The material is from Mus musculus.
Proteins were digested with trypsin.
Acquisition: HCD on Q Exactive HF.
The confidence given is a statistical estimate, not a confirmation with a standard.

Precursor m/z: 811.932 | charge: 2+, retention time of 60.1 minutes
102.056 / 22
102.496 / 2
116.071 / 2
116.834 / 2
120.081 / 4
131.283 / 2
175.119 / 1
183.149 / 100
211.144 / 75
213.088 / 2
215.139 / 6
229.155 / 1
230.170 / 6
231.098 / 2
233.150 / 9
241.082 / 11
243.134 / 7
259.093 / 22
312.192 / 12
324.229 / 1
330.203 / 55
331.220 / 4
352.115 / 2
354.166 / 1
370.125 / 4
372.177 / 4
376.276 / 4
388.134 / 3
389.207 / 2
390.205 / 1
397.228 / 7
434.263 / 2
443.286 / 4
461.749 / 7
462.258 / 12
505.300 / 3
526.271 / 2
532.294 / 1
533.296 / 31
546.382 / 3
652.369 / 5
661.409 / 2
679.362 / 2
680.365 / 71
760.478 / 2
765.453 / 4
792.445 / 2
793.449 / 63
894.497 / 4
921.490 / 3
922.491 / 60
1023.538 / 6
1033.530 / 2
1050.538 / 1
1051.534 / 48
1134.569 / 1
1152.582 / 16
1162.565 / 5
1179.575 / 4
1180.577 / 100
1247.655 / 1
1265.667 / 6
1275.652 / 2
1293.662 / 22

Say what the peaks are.
y2: 233.150
y3: 330.203
y4: 443.286
b1: 331.220
b2: 462.258
b3: 533.296
b4: 680.365
b5: 793.449
b6: 922.491
b7: 1051.534
b8: 1180.577
b9: 1293.662
y1-H2O: 102.056
y2-H2O: 215.139
y3-H2O: 312.192
b7-H2O: 1033.530
b8-H2O: 1162.565
b9-H2O: 1275.652
a2: 434.263
a3: 505.300
a4: 652.369
a5: 765.453
a6: 894.497
a7: 1023.538
a8: 1152.582
a9: 1265.667
internal LP-CO: 183.149
internal LP: 211.144
internal EE-CO: 231.098
internal EE-H2O: 241.082
internal LE: 243.134
internal EE: 259.093
internal LPI: 324.229
internal LEE-H2O: 354.166
internal EEE-H2O: 370.125
internal LEE: 372.177
internal EEE: 388.134
internal FLE: 390.205
Imm-F: 120.081
intact tag: 230.170

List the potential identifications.
[TMT6plex]-TMAFLEEELPIT
Match probability: 99%

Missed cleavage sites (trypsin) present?
Missed sites: 0.

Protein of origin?
Pregnancy zone protein (Pzp, Q61838), residues 236 to 247.

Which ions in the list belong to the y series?
y2, y3 and y4.

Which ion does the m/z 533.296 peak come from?
Ion: b3. m/z: 533.296. Corresponds to the first 3 residues (TMA), charge 1+.